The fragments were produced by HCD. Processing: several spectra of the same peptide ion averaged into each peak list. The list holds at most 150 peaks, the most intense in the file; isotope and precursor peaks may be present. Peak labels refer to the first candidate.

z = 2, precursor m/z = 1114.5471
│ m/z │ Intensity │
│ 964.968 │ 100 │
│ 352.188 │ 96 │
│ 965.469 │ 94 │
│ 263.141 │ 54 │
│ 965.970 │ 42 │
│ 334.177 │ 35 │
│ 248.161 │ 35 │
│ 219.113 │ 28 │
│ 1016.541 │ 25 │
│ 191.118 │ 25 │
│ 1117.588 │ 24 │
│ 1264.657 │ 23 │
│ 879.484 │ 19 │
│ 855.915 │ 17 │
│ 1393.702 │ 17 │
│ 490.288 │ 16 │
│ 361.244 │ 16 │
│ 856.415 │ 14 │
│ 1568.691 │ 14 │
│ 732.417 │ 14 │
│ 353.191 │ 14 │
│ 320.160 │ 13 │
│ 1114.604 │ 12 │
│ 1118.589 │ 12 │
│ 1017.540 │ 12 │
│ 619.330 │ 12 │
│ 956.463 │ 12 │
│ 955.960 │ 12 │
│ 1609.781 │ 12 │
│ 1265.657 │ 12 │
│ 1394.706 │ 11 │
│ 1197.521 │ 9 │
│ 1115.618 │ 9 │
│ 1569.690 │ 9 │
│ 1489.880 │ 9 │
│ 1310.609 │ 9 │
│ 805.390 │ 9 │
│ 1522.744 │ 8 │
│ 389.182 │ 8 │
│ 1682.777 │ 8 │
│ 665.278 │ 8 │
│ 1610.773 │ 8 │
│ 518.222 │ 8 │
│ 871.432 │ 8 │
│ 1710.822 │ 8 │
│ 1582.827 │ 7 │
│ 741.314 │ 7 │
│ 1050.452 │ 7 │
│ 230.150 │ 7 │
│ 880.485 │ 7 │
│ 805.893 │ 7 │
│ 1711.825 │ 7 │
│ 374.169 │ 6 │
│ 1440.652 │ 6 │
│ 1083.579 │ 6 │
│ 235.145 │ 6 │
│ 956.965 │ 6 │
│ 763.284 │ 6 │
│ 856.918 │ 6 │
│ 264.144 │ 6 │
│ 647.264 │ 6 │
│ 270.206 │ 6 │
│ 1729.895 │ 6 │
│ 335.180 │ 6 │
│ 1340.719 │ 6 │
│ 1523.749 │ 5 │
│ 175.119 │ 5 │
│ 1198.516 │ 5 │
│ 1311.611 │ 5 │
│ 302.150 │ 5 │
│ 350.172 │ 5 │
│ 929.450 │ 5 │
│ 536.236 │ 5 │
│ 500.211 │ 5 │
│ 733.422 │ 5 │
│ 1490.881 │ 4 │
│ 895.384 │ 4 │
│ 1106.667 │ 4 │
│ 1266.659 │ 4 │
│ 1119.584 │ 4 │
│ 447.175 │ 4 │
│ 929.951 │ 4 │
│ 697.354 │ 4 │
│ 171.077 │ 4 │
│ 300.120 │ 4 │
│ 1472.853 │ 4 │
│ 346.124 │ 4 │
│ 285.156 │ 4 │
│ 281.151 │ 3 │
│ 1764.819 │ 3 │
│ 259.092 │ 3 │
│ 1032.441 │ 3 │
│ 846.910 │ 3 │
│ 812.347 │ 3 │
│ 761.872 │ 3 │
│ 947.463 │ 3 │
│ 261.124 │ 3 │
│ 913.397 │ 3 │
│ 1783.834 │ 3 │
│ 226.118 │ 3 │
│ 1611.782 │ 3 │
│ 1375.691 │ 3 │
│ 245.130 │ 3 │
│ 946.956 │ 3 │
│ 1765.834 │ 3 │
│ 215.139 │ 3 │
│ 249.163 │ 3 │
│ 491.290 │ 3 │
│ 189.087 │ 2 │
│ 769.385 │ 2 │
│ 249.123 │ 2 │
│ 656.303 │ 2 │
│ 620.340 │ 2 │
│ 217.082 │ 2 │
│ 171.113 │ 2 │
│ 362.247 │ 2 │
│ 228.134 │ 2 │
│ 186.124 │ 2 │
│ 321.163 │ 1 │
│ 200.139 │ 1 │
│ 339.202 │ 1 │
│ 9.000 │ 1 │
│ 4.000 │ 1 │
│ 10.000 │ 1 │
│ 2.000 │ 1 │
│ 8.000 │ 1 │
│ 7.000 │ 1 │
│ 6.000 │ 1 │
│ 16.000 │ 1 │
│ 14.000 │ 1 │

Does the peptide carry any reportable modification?
No reportable modification.

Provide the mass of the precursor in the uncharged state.
Using (m/z − 1.00728) × 2, the mass is 2227.080 Da.

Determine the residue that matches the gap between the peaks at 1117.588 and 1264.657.
They sit 147.069 apart, and that matches phenylalanine (F) (residue mass 147.068).

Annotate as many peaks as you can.
y2 248.161 | y3 361.244 | y4 490.288 | y6 732.417 | y7 879.484 | y8 1016.541 | y9 1117.588 | y10 1264.657 | y11 1393.702 | y11(2+) 697.354 | y12 1522.744 | y12(2+) 761.872 | y14 1710.822 | y14(2+) 855.915 | y15(2+) 929.450 | y16(2+) 964.968 | b14(2+) 805.390 | y2-18 230.150 | y11-18 1375.691 | y14-18(2+) 846.910 | y16-18(2+) 955.960 | int(TS-18) 171.077 | int(TS) 189.087 | int(AF-28) 191.118 | int(KA) 200.139 | int(LT) 215.139 | int(SE) 217.082 | int(AF) 219.113 | int(FT) 249.123 | int(EE) 259.092 | int(AFT-18) 302.150 | int(AFT) 320.160 | int(SEE) 346.124 | int(TSEE) 447.175 | y2+i 249.163 | int(AFT)+i 321.163 | y3+i 362.247 | y4+i 491.290 | y6+i 733.422 | b14(2+)+i 805.893 | y14(2+)+i 856.415 | y14(2+)+2i 856.918 | y7+i 880.485 | y15(2+)+i 929.951 | y16-18(2+)+i 956.463 | y16-18(2+)+2i 956.965 | y16(2+)+i 965.469 | y16(2+)+2i 965.970 | y8+i 1017.540 | y9+i 1118.589 | y9+2i 1119.584 | y10+i 1265.657 | y10+2i 1266.659 | y11+i 1394.706 | y12+i 1523.749 | y14+i 1711.825

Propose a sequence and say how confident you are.
1) GNKAFTSEEFTHFLEELTK, 0.99